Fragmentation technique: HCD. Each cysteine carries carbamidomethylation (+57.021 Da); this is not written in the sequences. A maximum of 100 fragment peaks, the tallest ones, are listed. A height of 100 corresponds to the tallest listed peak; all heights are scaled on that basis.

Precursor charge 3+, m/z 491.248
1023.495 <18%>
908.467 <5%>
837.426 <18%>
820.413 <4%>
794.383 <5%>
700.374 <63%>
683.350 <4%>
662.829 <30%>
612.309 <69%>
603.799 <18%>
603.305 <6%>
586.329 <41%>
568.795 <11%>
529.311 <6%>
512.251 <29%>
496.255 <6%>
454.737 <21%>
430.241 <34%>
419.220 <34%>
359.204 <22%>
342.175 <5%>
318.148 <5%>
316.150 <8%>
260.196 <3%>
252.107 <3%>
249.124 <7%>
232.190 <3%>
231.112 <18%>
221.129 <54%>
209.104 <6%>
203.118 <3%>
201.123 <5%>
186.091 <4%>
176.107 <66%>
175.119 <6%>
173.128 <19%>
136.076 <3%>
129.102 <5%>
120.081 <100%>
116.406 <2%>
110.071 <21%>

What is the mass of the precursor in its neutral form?
1470.722 Da. Working: subtract the proton mass 1.00728 from the m/z, then multiply by 3.

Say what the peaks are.
175.119 (y1 +R), 359.204 (y3 +PS), 430.241 (y4 +A), 529.311 (y5 +V), 586.329 (y6 +G), 700.374 (y7 +N), 837.426 (y8 +H), 419.220 (y8++), 908.467 (y9 +A), 454.737 (y9++), 1023.495 (y10 +D), 512.251 (y10++), 568.795 (y11++ +I), 612.309 (y12++ +S), 662.829 (y13++ +T), 249.124 (b2 +FT), 342.175 (y3-NH3), 683.350 (y7-NH3), 820.413 (y8-NH3), 603.305 (y12-H2O++), 603.799 (y12-NH3++), 231.112 (b2-H2O), 318.148 (b3-H2O), 221.129 (a2), 173.128 (int(SI-CO)), 201.123 (int(SI)), 209.104 (int(AH)), 252.107 (int(HN)), 316.150 (int(SID)), 110.071 (imm H), 120.081 (imm F)

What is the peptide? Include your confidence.
FTSIDAHNGVAPSR - 99%

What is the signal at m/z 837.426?
The ion y8 gives the peak at m/z 837.426; it corresponds to the last 8 residues (HNGVAPSR), charge 1+.

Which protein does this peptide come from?
Serine/threonine-protein kinase VRK1 (VRK1, Q99986), residues 227 to 240.

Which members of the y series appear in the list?
y1, y3, y4, y5, y6, y7, y8, y9, y10, y11, y12 and y13.